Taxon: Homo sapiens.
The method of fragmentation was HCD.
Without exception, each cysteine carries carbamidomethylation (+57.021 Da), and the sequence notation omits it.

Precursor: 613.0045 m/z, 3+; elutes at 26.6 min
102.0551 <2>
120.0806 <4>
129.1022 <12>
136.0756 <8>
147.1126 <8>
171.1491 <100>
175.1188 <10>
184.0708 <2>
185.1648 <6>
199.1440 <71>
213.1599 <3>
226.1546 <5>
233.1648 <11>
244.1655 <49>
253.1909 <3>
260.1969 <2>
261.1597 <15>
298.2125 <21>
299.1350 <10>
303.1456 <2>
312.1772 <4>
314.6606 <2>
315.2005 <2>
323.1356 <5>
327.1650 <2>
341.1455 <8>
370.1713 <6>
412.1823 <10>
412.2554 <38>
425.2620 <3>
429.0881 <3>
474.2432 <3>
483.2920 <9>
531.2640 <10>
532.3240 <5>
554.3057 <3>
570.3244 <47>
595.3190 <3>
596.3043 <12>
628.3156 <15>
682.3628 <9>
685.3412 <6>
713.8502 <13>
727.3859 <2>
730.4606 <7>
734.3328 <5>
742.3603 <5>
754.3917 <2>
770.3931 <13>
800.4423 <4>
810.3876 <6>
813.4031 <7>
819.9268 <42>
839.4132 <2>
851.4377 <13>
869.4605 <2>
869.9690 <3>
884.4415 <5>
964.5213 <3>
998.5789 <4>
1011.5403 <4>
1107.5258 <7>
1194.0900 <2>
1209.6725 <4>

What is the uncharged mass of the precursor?
Applying (m/z − 1.00728) × 3 yields 1835.992 Da.

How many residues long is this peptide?
Number of residues: 20.

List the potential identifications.
VVVLYRPGGGPGGPGGGGQR, near certain

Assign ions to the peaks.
{"136.0756": "imm(Y)", "171.1491": "a2", "175.1188": "y1", "185.1648": "internal-VL-CO", "199.1440": "b2", "213.1599": "internal-VL", "298.2125": "b3", "314.6606": "y7^2+", "474.2432": "y5", "531.2640": "y6", "532.3240": "internal-VLYR", "628.3156": "y7", "685.3412": "y8", "713.8502": "y16^2+", "730.4606": "b6", "742.3603": "y9", "770.3931": "y17^2+", "819.9268": "y18^2+", "839.4132": "y10", "869.4605": "y19^2+", "869.9690": "y19^2+ M+1", "998.5789": "b10", "1107.5258": "y14", "1209.6725": "b13"}

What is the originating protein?
Echinoderm microtubule-associated protein-like 3 (EML3, Q32P44), residues 280 to 299.

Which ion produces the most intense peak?
Ion a2 is the peak at m/z 171.1491: the first 2 residues (VV), charge 1+, minus CO.

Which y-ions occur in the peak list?
y1, y5, y6, y7, y8, y9, y10, y14, y16, y17, y18 and y19.

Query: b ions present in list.
b2, b3, b6, b10 and b13.